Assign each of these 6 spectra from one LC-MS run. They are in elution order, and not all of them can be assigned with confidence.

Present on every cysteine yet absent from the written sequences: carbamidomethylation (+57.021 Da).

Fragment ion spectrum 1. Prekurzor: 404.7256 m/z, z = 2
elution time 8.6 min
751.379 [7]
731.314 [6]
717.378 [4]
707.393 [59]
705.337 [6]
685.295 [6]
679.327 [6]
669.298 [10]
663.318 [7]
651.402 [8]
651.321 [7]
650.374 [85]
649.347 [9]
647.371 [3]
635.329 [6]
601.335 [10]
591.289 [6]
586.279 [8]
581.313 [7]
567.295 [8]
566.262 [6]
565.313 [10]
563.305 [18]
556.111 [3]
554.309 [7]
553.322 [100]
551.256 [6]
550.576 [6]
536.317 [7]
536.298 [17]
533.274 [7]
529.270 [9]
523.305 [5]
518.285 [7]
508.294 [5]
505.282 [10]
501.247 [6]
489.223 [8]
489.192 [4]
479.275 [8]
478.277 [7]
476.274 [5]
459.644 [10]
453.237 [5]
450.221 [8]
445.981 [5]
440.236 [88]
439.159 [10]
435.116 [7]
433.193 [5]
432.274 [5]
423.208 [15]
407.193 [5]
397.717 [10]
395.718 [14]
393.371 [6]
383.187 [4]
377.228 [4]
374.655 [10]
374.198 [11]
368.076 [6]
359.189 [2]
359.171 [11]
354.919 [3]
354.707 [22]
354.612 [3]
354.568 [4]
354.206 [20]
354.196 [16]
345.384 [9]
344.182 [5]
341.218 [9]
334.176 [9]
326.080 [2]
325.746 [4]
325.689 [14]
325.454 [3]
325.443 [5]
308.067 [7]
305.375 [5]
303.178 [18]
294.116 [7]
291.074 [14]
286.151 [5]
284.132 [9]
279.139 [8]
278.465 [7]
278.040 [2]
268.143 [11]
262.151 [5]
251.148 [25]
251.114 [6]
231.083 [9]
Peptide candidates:
* TGPLHQR, secure
Molecular formula: C34H57N13O10
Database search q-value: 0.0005
Annotation:
m/z 303.178: y2
m/z 440.236: y3
m/z 553.322: y4
m/z 650.374: y5
m/z 325.689: y5++
m/z 707.393: y6
m/z 354.196: y6++
m/z 286.151: y2-NH3
m/z 423.208: y3-NH3
m/z 536.298: y4-NH3
m/z 395.718: precursor-H2O++
m/z 251.148: internal LH

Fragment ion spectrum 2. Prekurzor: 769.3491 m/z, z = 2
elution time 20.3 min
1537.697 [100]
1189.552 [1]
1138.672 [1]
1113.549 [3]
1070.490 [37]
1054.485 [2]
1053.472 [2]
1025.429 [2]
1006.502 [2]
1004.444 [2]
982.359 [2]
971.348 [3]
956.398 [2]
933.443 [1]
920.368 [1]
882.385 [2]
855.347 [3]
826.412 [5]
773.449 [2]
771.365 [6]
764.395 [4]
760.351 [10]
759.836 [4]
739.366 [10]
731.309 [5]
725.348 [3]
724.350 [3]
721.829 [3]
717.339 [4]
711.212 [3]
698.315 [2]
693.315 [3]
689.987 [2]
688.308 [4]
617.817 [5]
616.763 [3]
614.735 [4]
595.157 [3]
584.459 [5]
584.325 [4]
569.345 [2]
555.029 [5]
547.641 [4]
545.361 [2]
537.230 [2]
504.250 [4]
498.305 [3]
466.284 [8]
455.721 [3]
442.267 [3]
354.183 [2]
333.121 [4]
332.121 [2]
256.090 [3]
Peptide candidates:
* [Gln->pyro-Glu]-QLAGDPM[Oxidation]SGDTYRK, probable
Molecular formula: C64H100N18O24S
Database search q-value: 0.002
Annotation:
m/z 466.284: y3
m/z 739.366: y6
m/z 826.412: y7
m/z 1070.490: y9
m/z 956.398: y8-NH3
m/z 1053.472: y9-NH3
m/z 760.351: precursor-H2O++
m/z 1537.697: precursor

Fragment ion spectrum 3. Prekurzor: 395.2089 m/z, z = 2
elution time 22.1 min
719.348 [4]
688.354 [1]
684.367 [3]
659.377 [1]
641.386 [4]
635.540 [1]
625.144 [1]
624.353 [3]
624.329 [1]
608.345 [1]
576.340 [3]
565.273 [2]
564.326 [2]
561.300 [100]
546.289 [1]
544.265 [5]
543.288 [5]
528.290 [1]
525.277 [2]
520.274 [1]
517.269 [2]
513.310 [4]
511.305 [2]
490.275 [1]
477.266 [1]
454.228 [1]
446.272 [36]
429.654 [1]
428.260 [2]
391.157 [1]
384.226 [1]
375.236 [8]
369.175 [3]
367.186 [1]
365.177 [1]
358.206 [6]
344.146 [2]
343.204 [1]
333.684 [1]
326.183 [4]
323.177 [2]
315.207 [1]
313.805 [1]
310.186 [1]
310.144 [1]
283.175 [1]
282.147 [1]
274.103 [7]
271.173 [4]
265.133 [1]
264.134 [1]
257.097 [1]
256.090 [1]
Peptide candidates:
* DLDASLR, favoured
Annotation:
m/z 375.236: y3
m/z 446.272: y4
m/z 561.300: y5
m/z 344.146: b3
m/z 271.173: y2-NH3
m/z 358.206: y3-NH3
m/z 428.260: y4-H2O
m/z 543.288: y5-H2O
m/z 544.265: y5-NH3
m/z 274.103: internal DAS

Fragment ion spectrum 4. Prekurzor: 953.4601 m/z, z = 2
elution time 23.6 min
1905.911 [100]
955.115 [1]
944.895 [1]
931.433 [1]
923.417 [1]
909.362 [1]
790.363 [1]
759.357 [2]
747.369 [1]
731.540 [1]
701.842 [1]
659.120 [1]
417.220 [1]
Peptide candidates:
* DGELKSEGSSISEGIGQGR, uncertain
Annotation:
m/z 417.220: y4
m/z 759.357: b7
m/z 1905.911: precursor

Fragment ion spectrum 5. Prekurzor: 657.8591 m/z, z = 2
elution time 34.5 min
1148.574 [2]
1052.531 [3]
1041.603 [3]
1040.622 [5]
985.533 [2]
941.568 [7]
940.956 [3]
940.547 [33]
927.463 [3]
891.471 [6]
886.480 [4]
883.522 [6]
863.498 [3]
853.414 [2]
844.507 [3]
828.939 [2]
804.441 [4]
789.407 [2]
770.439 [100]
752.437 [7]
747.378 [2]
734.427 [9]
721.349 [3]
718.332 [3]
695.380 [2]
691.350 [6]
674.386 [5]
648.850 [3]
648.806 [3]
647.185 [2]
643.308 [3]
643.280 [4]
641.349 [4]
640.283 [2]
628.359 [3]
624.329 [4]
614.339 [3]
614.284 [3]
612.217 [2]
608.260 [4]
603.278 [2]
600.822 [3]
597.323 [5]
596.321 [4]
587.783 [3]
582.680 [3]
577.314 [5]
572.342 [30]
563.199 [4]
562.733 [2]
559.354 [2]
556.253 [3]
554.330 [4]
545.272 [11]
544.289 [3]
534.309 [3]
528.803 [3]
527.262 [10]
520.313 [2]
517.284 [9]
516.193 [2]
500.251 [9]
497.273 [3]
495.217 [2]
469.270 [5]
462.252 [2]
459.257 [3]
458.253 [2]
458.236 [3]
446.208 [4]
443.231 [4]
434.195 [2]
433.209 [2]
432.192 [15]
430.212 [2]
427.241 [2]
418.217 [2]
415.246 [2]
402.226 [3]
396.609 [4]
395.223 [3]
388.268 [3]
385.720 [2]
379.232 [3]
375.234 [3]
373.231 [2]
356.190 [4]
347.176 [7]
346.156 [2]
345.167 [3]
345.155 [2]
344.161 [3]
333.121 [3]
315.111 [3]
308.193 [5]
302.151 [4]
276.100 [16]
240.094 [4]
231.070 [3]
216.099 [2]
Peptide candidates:
* SGMVGLPTPGTAVK, probable
Molecular formula: C57H99N15O18S
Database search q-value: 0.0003
Annotation:
m/z 572.342: y6
m/z 770.439: y8
m/z 385.720: y8++
m/z 883.522: y9
m/z 940.547: y10
m/z 520.313: y11++
m/z 614.339: y13++
m/z 276.100: b3
m/z 432.192: b5
m/z 545.272: b6
m/z 458.253: y5-NH3
m/z 554.330: y6-H2O
m/z 752.437: y8-H2O
m/z 577.314: y12-NH3++
m/z 527.262: b6-H2O
m/z 624.329: b7-H2O
m/z 648.850: precursor-H2O++

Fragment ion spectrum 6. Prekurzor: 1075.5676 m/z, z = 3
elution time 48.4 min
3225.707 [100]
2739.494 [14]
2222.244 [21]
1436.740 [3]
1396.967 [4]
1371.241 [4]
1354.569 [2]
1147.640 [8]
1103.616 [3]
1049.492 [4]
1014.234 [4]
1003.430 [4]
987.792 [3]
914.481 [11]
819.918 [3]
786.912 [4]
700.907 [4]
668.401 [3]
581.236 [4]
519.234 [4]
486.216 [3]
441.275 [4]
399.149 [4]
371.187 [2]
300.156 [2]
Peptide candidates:
* DALADPEGYAPVVDKPGPPPPQNAGAVVELLK, uncertain
Annotation:
m/z 2222.244: y22
m/z 2739.494: y27
m/z 300.156: b3
m/z 371.187: b4
m/z 486.216: b5
m/z 1003.430: b10
m/z 819.918: b16++
m/z 441.275: y9-H2O++
m/z 399.149: internal DPEG

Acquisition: The sample was prepared from Caulobacter vibrioides NA1000. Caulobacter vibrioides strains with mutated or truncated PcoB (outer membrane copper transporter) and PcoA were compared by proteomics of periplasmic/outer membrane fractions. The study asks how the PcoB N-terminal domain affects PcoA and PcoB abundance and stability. Digestion protease: trypsin. The instrument in this experiment was timsTOF Pro.